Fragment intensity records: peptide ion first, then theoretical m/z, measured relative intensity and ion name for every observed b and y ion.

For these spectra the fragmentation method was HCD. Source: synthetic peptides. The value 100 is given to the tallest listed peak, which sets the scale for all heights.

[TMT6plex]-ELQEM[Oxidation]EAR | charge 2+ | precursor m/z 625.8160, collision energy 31
175.119 31 y1
246.156 100 y2
359.213 23 b1
375.199 5 y3
472.297 15 b2
522.234 13 y4
600.355 22 b3
651.277 2 y5
729.398 43 b4
779.335 5 y6
876.433 8 b5
892.419 9 y7
1005.476 35 b6
1076.513 12 b7

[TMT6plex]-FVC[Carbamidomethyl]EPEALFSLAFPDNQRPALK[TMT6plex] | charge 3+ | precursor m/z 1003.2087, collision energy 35
376.276 27 y1
377.239 56 b1
407.279 3 y5^2+
471.308 4 y6^2+
476.307 43 b2
489.360 9 y2
528.330 73 y7^2+
585.843 2 y8^2+
634.370 35 y9^2+
636.338 34 b3
657.450 50 y4
707.904 23 y10^2+
743.422 15 y11^2+
765.380 96 b4
799.964 9 y12^2+
843.480 14 y13^2+
862.433 4 b5
917.015 15 y14^2+
941.609 3 y6
973.557 12 y15^2+
991.476 32 b6
1009.075 12 y16^2+
1055.652 32 y7
1062.513 67 b7
1073.597 3 y17^2+
1122.123 50 y18^2+
1170.679 8 y8
1175.597 38 b8
1176.088 7 b18^2+
1186.644 5 y19^2+
1260.133 2 b20^2+
1266.660 17 y20^2+
1267.732 100 y9
1316.194 10 y21^2+
1316.675 16 b21^2+
1322.665 13 b9
1409.697 13 b10
1414.800 37 y10
1485.838 35 y11
1522.781 8 b11
1593.818 14 b12
1598.922 9 y12
1685.954 18 y13
1740.887 8 b13
1833.022 12 y14
1946.106 4 y15
1952.967 5 b15

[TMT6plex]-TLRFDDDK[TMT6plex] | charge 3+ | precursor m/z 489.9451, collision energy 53
300.705 15 b3^2+
331.218 100 b1
376.276 54 y1
431.753 9 b5^2+
444.302 32 b2
489.266 5 b6^2+
491.303 17 y2
546.780 3 b7^2+
606.330 8 y3
721.357 4 y4
868.425 2 y5

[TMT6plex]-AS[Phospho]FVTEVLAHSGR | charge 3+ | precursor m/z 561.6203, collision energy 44
175.119 35 y1
228.619 30 y4^2+
232.140 12 y2
264.138 13 y5^2+
301.207 33 b1
319.172 59 y3
320.680 4 y6^2+
456.231 59 y4
468.206 13 b2
527.268 100 y5
615.274 6 b3
640.353 78 y6
714.343 23 b4
739.421 28 y7
868.464 11 y8
944.433 7 b6
969.511 12 y9

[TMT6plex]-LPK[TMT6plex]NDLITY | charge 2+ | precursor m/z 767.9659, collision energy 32
182.081 2 y1
283.129 5 y2
343.254 26 b1
456.308 2 b4^2+
513.821 100 b5^2+
570.363 55 b6^2+
626.905 62 b7^2+
677.429 26 b8^2+
1026.635 3 b5
1139.719 3 b6
1192.677 22 y8
1252.803 2 b7

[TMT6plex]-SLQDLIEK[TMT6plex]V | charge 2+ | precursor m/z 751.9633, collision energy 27
317.202 20 b1
430.286 26 b2
475.344 40 y2
558.345 22 b3
604.387 28 y3
673.372 100 b4
693.424 88 b8^2+
717.471 24 y4
786.456 19 b5
830.555 100 y5
899.540 23 b6
945.582 19 y6
1028.583 21 b7
1073.640 20 y7
1186.724 9 y8